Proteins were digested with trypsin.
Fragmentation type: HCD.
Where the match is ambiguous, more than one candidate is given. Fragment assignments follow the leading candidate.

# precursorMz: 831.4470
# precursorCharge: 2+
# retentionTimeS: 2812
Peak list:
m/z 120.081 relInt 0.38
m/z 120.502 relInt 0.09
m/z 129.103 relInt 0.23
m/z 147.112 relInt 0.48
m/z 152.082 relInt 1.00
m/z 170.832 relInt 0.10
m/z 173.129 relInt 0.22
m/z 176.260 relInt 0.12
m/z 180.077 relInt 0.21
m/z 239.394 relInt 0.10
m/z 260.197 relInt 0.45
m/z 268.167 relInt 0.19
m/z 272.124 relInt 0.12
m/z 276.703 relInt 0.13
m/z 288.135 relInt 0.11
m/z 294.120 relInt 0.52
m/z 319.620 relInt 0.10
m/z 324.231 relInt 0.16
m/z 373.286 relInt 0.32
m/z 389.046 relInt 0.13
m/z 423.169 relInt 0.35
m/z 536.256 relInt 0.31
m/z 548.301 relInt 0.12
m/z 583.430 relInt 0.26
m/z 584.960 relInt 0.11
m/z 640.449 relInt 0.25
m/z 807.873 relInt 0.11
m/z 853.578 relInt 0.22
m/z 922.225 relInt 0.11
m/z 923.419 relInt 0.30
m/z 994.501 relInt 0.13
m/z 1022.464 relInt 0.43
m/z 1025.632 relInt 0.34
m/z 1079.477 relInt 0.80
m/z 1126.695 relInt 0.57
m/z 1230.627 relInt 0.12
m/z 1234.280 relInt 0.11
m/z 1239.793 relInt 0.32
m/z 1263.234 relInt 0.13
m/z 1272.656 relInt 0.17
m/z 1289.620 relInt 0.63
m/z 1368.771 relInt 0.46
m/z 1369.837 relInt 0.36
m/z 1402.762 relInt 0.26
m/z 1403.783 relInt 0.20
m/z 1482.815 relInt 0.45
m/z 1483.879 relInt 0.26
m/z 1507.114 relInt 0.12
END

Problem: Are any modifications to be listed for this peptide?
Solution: Modified: yes (acetylation on the N-terminus).

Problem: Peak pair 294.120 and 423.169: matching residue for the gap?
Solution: The step is 129.049; glutamate (E) has residue mass 129.043 and matches it.

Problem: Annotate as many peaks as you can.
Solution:
y1 147.112
y2 260.197
y3 373.286
y6 640.449
y13 1368.771
y14 1482.815
b1 180.077
b2 294.120
b3 423.169
b4 536.256
b9 1022.464
b10 1079.477
b12 1289.620
y1-H2O 129.103
a1 152.082
int. GPL 268.167
int. PLI 324.231

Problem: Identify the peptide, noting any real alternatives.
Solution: (+42.01)-HNELTGDNVGPLILK (99%)

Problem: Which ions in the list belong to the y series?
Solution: y1, y2, y3, y6, y13 and y14.

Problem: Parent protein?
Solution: CDGSH iron-sulfur domain-containing protein 2 (CISD2, Q8N5K1), residues 117 to 131.